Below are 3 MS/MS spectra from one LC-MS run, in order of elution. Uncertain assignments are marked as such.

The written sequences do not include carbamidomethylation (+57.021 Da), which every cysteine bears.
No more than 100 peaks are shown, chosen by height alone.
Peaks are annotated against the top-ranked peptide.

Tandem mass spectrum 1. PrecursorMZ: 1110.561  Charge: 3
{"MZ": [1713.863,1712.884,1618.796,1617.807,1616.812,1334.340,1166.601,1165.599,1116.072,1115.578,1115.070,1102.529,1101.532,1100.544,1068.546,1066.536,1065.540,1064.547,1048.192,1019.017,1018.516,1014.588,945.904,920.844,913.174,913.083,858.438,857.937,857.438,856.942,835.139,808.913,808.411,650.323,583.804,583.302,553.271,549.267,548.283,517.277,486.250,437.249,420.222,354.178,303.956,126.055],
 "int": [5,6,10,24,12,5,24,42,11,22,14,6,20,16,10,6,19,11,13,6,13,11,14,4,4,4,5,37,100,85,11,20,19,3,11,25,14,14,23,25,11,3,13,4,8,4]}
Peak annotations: y9^2 486.250 | y10 1068.546 | y11 1165.599 | y11^2 583.302 | y15^2 808.411 | y16 1712.884 | y16^2 856.942 | y21^2 1115.070 | b5 553.271 | b6 650.323 | b10 1100.544 | b15 1616.812 | b16 1713.863 | int(PQQ) 354.178 | int(QPPP) 420.222 | int(PPPPQ) 517.277 | int(PPPQQ) 548.283 | y11^2+i 583.804 | y15^2+i 808.913 | y16^2+i 857.438 | y16^2+2i 857.937 | y16^2+3i 858.438 | y21^2+i 1115.578 | y21^2+2i 1116.072 | y11+i 1166.601 | b15+i 1617.807
Top candidate: APQQQPPPQQPPPPQPPPQQPPPPPSYSPAR at M+1
Est. probability: 0.40
Alternatives: APQQQPPPQQPPPPQ[Deamidated]PPPQQPPPPPSYSPAR (0.30); APQQQPPPQQPPPPQPPPQQ[Deamidated]PPPPPSYSPAR (0.05); APQQQPPPQQ[Deamidated]PPPPQPPPQQPPPPPSYSPAR (0.05)

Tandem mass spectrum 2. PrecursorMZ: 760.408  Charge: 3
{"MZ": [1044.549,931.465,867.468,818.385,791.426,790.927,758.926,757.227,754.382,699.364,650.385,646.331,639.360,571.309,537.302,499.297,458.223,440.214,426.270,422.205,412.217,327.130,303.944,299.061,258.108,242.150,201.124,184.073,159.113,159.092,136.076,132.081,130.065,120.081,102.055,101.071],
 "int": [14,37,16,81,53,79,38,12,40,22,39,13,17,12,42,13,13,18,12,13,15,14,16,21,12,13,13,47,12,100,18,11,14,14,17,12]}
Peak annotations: y5 499.297 | y6 646.331 | y8 818.385 | y9 931.465 | y10 1044.549 | y15^2 790.927 | b2 258.108 | b4 458.223 | b5 571.309 | b6 699.364 | y7-CH4SO 639.360 | y8-CH4SO 754.382 | y9-CH4SO 867.468 | y15-CH4SO^2 758.926 | b3-H2O 327.130 | b4-H2O 440.214 | a1 102.055 | int(SL) 201.124 | int(LQ) 242.150 | int(PPTLQ) 537.302 | int(PPTLQL) 650.385 | imm. Q 101.071 | y15^2+i 791.426
Top candidate: EQSLLQPPTLQLLN[Deamidated]GM[Oxidation]GPLGR
Est. probability: 0.90
Organism: Mus musculus | Residues the ladder does not order: E1-Q2, S3-L4, P7-Q11, N14-G15, G17-R21

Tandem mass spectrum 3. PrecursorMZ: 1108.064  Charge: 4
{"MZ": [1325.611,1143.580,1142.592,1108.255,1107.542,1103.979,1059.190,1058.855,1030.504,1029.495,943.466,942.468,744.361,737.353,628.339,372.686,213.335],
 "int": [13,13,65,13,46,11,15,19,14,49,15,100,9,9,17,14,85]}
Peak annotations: y6 744.361 | y6^2 372.686 | y8 942.468 | y9 1029.495 | y11^2 628.339 | b10 1142.592 | y8+i 943.466 | y9+i 1030.504
Top candidate: VPPLDQFPTFPPSAQQQPPHYTTSALQQALLSPTPPDYPR at M+1
Est. probability: 0.55

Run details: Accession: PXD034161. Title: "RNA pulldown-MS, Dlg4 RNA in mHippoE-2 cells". Source species: Mus musculus. Sample conditions: strain: mHippoE-2; material: hippocampal cell line lysate; extract: RNA pulldown, streptavidin-agarose, biotin elution. Digestion: trypsin. Spectrometer: Q Exactive HF.